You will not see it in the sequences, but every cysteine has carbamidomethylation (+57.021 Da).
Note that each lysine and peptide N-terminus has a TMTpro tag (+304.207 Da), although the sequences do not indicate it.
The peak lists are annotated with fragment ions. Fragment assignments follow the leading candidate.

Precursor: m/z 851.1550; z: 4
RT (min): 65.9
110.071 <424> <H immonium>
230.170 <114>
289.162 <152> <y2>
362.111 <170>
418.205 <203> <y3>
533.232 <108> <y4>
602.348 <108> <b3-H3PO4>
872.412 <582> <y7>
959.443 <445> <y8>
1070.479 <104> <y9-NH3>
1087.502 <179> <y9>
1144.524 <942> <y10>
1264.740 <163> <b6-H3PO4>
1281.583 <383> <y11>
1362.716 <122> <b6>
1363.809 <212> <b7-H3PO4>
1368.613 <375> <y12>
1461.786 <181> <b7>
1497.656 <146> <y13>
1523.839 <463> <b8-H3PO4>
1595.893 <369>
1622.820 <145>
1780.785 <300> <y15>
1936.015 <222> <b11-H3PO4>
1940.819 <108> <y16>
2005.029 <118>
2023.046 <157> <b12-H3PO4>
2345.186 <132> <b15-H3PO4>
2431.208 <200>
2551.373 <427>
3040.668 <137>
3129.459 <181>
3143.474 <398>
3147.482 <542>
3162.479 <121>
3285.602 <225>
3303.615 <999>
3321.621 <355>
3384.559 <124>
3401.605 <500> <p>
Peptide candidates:
1. S(+79.97)IDKTEVCPWESHGQSPLEDENR (0.95)
PTMs: phosphorylation on S1
Elemental formula: C129[13C]14H224N35[15N]4O52PS
Monoisotopic mass: 3400.5892 Da
Matched intensity: 59%
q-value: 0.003
Protein: Metabotropic glycine receptor (Gpr158, D4A6L0)
Organism: Rattus norvegicus
Observed mass: 3400.591 Da
Residues the ladder does not order: S1-E6, P9-W10, P17-E19, N22-R23

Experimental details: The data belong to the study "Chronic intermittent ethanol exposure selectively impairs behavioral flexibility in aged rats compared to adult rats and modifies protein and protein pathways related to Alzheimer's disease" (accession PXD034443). Derived from Rattus norvegicus. Sample conditions: material: hippocampus; time: young adult (8 weeks old at start); tmt mix: ethanol gavage and water gavage rats; fraction: 12. Enzymatic digestion was performed using trypsin. The spectra were recorded on Q Exactive HF.